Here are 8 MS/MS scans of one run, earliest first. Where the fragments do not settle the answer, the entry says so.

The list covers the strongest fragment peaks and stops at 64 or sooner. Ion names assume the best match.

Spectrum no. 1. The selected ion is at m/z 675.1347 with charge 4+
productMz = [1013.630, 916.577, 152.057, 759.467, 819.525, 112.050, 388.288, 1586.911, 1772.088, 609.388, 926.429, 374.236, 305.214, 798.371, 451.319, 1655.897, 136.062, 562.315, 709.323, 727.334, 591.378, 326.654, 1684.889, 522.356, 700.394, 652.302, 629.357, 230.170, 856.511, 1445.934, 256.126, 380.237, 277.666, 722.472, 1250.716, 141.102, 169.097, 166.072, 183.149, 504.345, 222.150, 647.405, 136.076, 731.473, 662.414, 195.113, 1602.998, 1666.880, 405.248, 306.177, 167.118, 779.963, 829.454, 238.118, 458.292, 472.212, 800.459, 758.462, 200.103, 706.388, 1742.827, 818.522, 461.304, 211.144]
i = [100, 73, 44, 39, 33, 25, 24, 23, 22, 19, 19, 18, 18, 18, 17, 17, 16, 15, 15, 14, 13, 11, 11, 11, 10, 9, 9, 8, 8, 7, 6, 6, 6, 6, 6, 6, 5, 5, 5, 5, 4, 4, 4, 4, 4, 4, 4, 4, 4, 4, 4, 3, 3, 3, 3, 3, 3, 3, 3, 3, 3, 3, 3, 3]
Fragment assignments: y1 +K(tmtpro) at 451.319; y2 +A at 522.356; y3 +S at 609.388; y4 +L at 722.472; y5 +P at 819.525; y6 +P at 916.577; y7 +P at 1013.630; y8 +K(tmtpro) at 1445.934; y12 at 1772.088; b1 +(tmtpro)-S(ph) at 472.212; b4 +PTG at 727.334; b5 +A at 798.371; b6 +Q at 926.429; b11 at 1684.889; y2-18 at 504.345; y3-18 at 591.378; b3-18 at 652.302; b4-98 at 629.357; b4-18 at 709.323; b5-98 at 700.394; b11-98 at 1586.911; b11-18 at 1666.880; int PA-28 at 141.102; int PP-28 at 167.118; int PA at 169.097; int PL-28 at 183.149; int PP at 195.113; int AQ at 200.103; int PL at 211.144; int PPPL at 405.248; int ASAK(tmtpro) at 662.414; int PASAK(tmtpro) at 759.467; tag ion at 305.214
Peptide call: (tmtpro)-S(ph)PTGAQPASAK(tmtpro)PPPLSAK(tmtpro) [very high]
Calculated monoisotopic mass: 2696.5084 Da; Matched intensity: 66%; Observed mass: 2696.510 Da

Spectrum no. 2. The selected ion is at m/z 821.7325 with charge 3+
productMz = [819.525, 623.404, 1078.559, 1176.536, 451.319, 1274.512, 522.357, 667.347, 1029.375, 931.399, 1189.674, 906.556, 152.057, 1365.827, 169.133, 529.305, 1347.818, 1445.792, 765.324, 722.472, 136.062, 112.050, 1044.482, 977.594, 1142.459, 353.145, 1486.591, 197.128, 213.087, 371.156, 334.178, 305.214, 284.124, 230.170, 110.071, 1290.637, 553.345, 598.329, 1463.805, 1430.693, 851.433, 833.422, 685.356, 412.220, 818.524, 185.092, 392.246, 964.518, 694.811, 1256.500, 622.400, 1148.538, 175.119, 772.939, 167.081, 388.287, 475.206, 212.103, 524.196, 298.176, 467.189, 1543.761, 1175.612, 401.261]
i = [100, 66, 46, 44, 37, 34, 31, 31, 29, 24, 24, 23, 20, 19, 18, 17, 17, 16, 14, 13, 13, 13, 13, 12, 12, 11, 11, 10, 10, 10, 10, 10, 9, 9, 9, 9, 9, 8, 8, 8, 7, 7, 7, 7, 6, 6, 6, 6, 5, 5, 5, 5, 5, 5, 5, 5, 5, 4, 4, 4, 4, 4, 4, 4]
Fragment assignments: y1 +K(tmtpro) at 451.319; y2 +A at 522.357; y3 +T at 623.404; y4 +V at 722.472; y5 +P at 819.525; y6 +S at 906.556; y7 +A at 977.594; y9 +PD at 1189.674; b1 +(tmtpro)-S at 392.246; b2 +H at 529.305; b6^2 at 524.196; b8 +LN at 1274.512; b10 +PD at 1486.591; y5-18^2 at 401.261; b3-98 at 598.329; b4-98 at 765.324; b6-18 at 1029.375; b6-98^2 at 475.206; b7-18 at 1142.459; b8-98 at 1176.536; b8-18 at 1256.500; b10-98^2 at 694.811; int PS-18 at 167.081; int PV-28 at 169.133; int PS at 185.092; int PV at 197.128; int NP at 212.103; int PD at 213.087; int PDA at 284.124; int PSL at 298.176; int PDAS at 371.156; int PSLN at 412.220; imm(H) at 110.071; tag ion at 305.214
Peptide call: (tmtpro)-SHS(ph)S(ph)PSLNPDASPVTAK(tmtpro) [moderate]; alternatively (tmtpro)-SHSS(ph)PS(ph)LNPDASPVTAK(tmtpro) [very low]; alternatively (tmtpro)-SHS(ph)SPS(ph)LNPDASPVTAK(tmtpro) [very low]
Observed mass: 2462.176 Da

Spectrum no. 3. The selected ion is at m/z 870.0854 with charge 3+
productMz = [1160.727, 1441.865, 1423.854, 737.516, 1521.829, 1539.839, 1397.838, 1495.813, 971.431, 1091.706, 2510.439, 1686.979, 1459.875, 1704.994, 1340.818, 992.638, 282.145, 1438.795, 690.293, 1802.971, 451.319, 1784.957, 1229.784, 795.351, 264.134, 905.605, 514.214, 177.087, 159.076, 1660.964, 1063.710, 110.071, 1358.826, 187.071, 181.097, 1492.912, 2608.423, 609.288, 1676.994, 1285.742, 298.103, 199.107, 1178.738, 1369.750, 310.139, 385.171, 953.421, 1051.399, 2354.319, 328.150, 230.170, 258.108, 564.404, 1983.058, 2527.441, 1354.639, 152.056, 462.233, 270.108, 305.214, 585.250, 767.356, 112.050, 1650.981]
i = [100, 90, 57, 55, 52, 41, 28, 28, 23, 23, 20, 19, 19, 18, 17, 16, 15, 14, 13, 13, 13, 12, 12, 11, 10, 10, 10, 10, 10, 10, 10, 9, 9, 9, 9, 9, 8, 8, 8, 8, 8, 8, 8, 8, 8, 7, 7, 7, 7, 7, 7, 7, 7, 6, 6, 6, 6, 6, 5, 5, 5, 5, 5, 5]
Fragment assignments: y2 +AS at 177.087; y7 at 690.293; y10 +PPS(ph) at 1051.399; b1 +(tmtpro)-K(tmtpro) at 737.516; b3 +PA at 905.605; b4 +S at 992.638; b5 +V at 1091.706; y2-18 at 159.076; y10-98 at 953.421; b6-98 at 1160.727; b8-98 at 1358.826; b8-18 at 1438.795; b9-98 at 1459.875; b9-18 at 1539.839; a5 at 1063.710; int GEA at 258.108; int PTE-18 at 310.139; int PTE at 328.150; int PTEG at 385.171; int PTEGE at 514.214; int PTEGEA at 585.250; tag ion at 305.214
Peptide call: (tmtpro)-K(tmtpro)PASVS(ph)PTTPPS(ph)PTEGEAS [moderate]; alternatively (tmtpro)-K(tmtpro)PASVSPT(ph)TPPS(ph)PTEGEAS [very low]; alternatively (tmtpro)-K(tmtpro)PASVS(ph)PTT(ph)PPSPTEGEAS [very low]; alternatively (tmtpro)-K(tmtpro)PASVSPTT(ph)PPS(ph)PTEGEAS [very low]
Observed mass: 2607.234 Da

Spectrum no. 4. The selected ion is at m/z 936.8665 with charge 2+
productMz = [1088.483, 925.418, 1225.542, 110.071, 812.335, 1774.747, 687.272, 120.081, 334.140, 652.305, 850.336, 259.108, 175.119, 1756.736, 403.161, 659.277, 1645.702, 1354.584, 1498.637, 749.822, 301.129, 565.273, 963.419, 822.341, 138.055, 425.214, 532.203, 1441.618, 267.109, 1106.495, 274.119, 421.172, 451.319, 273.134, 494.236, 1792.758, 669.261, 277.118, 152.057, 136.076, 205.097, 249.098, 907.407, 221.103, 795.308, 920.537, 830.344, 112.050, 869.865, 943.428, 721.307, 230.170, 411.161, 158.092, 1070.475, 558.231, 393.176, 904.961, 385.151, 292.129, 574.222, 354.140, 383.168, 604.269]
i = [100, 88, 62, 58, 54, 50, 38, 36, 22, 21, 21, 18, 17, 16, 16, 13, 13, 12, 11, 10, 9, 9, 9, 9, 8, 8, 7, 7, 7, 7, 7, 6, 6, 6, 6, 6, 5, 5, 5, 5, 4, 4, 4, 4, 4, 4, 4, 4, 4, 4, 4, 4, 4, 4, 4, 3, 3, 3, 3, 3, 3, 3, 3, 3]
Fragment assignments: y1 +R at 175.119; y3 +SY at 425.214; b2 +(ac)-SF at 277.118; b3 +G at 334.140; b4 +S at 421.172; b6 +EH at 687.272; b7 +Y at 850.336; b8 +L at 963.419; y1-17 at 158.092; y4-98 at 494.236; y5-98 at 565.273; y6-98 at 652.305; y7-98 at 812.335; y8-98 at 925.418; y9-98 at 1088.483; y10-98 at 1225.542; y11-98 at 1354.584; y12-98 at 1441.618; y12-98^2 at 721.307; y13-98 at 1498.637; y13-98^2 at 749.822; y14-98 at 1645.702; b2-18 at 259.108; b4-18 at 403.161; b5-18 at 532.203; b6-18 at 669.261; a4 at 393.176; a6 at 659.277; a7 at 822.341; int FG at 205.097; int EH-18 at 249.098; int EH at 267.109; int HY-28 at 273.134; int FGS-18 at 274.119; int FGS at 292.129; int HY at 301.129; int SEH at 354.140; int GSEH at 411.161; imm(H) at 110.071; imm(F) at 120.081; imm(Y) at 136.076
Peptide call: (ac)-SFGSEHYLC(cam)SAS(ph)SYR [high]
Calculated monoisotopic mass: 1871.7186 Da; Matched intensity: 83%; Observed mass: 1871.718 Da

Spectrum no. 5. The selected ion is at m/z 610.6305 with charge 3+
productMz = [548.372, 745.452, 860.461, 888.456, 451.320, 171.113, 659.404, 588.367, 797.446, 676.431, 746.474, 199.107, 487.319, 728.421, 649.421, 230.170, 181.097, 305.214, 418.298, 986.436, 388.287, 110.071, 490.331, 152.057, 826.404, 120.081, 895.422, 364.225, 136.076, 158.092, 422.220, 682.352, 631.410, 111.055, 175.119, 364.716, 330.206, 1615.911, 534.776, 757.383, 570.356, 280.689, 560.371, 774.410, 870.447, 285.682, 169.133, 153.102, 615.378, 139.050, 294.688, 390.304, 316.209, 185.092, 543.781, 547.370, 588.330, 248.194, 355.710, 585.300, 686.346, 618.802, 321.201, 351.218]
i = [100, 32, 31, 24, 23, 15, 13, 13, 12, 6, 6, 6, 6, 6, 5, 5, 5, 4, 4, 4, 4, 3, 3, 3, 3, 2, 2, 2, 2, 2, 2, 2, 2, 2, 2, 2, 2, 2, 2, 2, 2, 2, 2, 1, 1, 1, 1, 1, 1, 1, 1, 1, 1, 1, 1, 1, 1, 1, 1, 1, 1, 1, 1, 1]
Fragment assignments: y1 +K(tmtpro) at 451.320; y2 +P at 548.372; y3 +T at 649.421; y4 +P at 746.474; b1 +(tmtpro)-L at 418.298; b2 +S(ph) at 585.300; b3 +T at 686.346; b4 +A at 757.383; y3-18 at 631.410; y3-18^2 at 316.209; b2-98 at 487.319; b3-98 at 588.367; b4-98 at 659.404; b5-98 at 826.404; b6-98 at 986.436; a1 at 390.304; int PT-28 at 171.113; int PT-18 at 181.097; int PT at 199.107; tag ion at 305.214
Peptide call: (tmtpro)-LS(ph)TAS(ph)C(cam)PTPK(tmtpro) [high]
Calculated monoisotopic mass: 1828.8692 Da; Matched intensity: 54%; Observed mass: 1828.870 Da

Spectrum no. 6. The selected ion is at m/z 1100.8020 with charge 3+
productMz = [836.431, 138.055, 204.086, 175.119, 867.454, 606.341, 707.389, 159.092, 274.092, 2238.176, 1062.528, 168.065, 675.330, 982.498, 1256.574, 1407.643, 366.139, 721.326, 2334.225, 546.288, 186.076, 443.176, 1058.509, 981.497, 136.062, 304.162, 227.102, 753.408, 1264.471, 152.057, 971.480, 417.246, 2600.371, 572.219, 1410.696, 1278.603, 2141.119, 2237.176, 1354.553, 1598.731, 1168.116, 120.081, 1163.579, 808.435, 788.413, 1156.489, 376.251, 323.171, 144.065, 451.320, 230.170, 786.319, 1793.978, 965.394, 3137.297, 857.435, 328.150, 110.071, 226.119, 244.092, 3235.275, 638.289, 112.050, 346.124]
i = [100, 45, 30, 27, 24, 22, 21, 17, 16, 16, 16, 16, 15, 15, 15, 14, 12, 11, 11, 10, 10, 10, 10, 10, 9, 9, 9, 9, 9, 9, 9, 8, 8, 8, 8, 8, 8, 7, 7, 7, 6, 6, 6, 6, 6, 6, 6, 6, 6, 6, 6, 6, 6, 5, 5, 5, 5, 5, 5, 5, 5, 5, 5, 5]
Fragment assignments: y1 +R at 175.119; y2 +E at 304.162; y3 +L at 417.246; y4 +E at 546.288; y5 +E at 675.330; y6 +I at 788.413; y9 +SNS(ph) at 1156.489; b1 +(tmtpro)-A at 376.251; b4 +TTE at 707.389; b5 +E at 836.431; b7 +PE at 1062.528; b8 +T at 1163.579; b9 +D at 1278.603; b10 +E at 1407.643; y7-98 at 857.435; y8-98 at 971.480; y9-98 at 1058.509; y11-98 at 1354.553; a5 at 808.435; int PET at 328.150; int ETD at 346.124; int PETD at 443.176; int PETDE at 572.219
Peptide call: (tmtpro)-ATTEEPETDEVDQVS(ph)ESNS(ph)IEELER [very high]
Calculated monoisotopic mass: 3299.3816 Da; Matched intensity: 42%; Observed mass: 3299.384 Da

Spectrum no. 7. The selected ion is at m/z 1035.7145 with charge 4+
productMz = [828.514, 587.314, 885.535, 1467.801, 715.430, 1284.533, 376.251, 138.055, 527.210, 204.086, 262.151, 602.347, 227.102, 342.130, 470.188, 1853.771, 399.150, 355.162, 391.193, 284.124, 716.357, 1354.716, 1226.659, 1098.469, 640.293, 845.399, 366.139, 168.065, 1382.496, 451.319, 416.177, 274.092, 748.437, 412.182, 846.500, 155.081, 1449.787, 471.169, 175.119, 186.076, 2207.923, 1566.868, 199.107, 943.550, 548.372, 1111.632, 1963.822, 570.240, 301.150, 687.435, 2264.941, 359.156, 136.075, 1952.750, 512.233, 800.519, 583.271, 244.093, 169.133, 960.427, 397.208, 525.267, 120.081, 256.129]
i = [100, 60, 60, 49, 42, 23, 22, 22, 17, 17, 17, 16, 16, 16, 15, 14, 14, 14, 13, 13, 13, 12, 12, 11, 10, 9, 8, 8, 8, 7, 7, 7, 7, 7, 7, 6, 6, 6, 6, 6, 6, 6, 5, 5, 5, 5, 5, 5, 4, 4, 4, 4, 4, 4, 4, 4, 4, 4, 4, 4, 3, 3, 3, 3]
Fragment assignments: y1 +R at 175.119; y2 +S at 262.151; y3 +E at 391.193; y5 +PV at 587.314; y6 +E at 716.357; y7 +E at 845.399; y8 +D at 960.427; b1 +(tmtpro)-A at 376.251; b3 +PE at 602.347; b4 +L at 715.430; b5 +L at 828.514; b6 +G at 885.535; b8 +PE at 1111.632; b9 +D at 1226.659; b10 +Q at 1354.716; b11 +L at 1467.801; b12 +V at 1566.868; b11-18 at 1449.787; a4 at 687.435; a5 at 800.519; int GP at 155.081; int PE-28 at 199.107; int PE at 227.102; int DQ at 244.093; int GPE at 284.124; int PED at 342.130; int PEQ at 355.162; int LGPE at 397.208; int GPED at 399.150; int GPEQ at 412.182; int PEDQ at 470.188; int PEDE at 471.169; int PEDEV at 570.240; int PEDQL at 583.271
Peptide call: (tmtpro)-APELLGPEDQLVLGPEQPEDEVGES(ph)S(ph)DEEPVESR [very high]
Calculated monoisotopic mass: 4138.8357 Da; Matched intensity: 71%; Observed mass: 4138.829 Da

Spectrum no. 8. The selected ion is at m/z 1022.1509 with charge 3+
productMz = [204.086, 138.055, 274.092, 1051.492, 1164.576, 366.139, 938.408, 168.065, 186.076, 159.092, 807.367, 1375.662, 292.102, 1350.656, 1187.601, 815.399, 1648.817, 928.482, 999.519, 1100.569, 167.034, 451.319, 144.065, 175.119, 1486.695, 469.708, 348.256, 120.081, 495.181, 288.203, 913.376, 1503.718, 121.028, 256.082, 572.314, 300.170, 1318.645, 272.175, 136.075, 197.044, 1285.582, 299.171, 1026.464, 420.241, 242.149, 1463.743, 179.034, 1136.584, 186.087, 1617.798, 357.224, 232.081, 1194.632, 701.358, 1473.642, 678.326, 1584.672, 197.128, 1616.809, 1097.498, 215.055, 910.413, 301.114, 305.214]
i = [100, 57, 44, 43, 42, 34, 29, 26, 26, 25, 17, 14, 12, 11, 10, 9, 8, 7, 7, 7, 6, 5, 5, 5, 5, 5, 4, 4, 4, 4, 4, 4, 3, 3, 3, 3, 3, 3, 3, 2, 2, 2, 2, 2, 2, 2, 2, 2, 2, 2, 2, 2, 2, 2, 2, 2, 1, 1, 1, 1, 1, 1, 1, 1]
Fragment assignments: y1 +R at 175.119; y2 +I at 288.203; y7 at 913.376; y8 +I at 1026.464; y9 +A at 1097.498; y11 +ST at 1285.582; y13 +GM at 1473.642; b1 +(tmtpro)-D at 420.241; b3 +EE at 678.326; b4 +E at 807.367; b5 +M at 938.408; b6 +L at 1051.492; b7 +L at 1164.576; b8 +W at 1350.656; b9 +L at 1463.743; b11 +QG at 1648.817; y3-98 at 357.224; y5-98 at 572.314; y6-98 at 701.358; y7-98 at 815.399; y8-98 at 928.482; y9-98 at 999.519; y10-98 at 1100.569; y11-98 at 1187.601; y12-98 at 1318.645; y13-98 at 1375.662; y14-98 at 1503.718; y14-17 at 1584.672; y15-98 at 1616.809; a5 at 910.413; a7 at 1136.584; int QG at 186.087; int LQ at 242.149; int LW-28 at 272.175; int LQG at 299.171; int LW at 300.170; imm(W) at 159.092; tag ion at 305.214
Peptide call: (tmtpro)-DEEEMLLWLQGMSTAINESQS(ph)IR [moderate]; alternatively (tmtpro)-DEEEMLLWLQGMSTAINES(ph)QSIR [very low]
Observed mass: 3063.431 Da

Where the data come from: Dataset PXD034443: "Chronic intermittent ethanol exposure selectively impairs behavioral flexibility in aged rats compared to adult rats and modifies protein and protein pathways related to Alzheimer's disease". Sample: Rattus norvegicus. Sample details: material: hippocampus; time: young adult (8 weeks old at start); extract: phosphopeptide enrichment; tmt mix: ethanol gavage and water gavage rats; fraction: 10. Proteins were digested with trypsin. Analysis was carried out on Q Exactive HF.